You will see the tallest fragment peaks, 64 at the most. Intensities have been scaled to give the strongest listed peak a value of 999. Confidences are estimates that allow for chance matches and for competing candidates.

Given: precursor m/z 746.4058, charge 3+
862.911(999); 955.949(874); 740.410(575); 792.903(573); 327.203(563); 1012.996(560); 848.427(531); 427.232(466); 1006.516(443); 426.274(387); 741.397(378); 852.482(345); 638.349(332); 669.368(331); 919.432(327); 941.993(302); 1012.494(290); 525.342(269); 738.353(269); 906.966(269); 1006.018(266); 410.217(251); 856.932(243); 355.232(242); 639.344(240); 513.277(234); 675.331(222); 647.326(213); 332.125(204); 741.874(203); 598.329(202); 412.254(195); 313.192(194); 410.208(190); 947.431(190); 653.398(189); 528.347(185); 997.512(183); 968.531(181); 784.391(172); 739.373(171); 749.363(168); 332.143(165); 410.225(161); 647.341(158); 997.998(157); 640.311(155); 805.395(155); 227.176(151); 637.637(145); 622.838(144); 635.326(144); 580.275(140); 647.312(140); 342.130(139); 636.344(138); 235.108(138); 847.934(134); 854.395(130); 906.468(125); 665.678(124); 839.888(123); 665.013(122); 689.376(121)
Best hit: IIQAVQPDEIYNLAAQSHVK, good
Chemical formula: C100H161N27O31; Theoretical neutral mass: 2236.1852 Da; Share of listed intensity explained: 38%; Bond coverage: 8 of 19; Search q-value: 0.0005; Precursor neutral mass: 2236.196 Da
Peak labels: 227.176: b2; 342.130: int(PDE); 355.232: b3; 412.254: int(IQAV); 426.274: b4; 427.232: int(QAVQ); 525.342: b5; 598.329: y5; 653.398: b6; 669.368: y6; 740.410: y7; 784.391: y14-NH3^2; 792.903: y14^2; 847.934: y15-H2O^2; 848.427: y15-NH3^2; 856.932: y15^2; 906.468: y16^2; 906.966: y16^2 M+1; 941.993: y17^2; 997.512: y18-NH3^2; 1006.018: y18^2; 1006.516: y18^2 M+1

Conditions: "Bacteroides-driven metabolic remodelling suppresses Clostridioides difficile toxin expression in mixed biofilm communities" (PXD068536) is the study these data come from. Sample from Phocaeicola dorei CL02T00C15. Experimental condition: strain: CL02T00C15; medium: SAB+ broth. Proteolytic enzyme: trypsin. Tandem mass spectra were obtained on timsTOF Pro.